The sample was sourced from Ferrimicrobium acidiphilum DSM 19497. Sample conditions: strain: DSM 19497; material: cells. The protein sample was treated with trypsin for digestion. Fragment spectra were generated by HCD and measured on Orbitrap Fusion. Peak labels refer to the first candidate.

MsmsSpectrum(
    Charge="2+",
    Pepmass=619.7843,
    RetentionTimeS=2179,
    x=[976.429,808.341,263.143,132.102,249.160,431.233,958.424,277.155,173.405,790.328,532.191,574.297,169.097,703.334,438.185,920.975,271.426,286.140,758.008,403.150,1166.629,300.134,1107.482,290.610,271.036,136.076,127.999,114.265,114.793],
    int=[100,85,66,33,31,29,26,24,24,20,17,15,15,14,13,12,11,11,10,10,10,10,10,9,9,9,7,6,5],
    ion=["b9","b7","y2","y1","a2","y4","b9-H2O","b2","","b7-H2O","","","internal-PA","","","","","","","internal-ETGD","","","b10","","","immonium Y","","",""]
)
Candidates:
  LYEETGDPAML, probability 75%
  none of these, probability 25%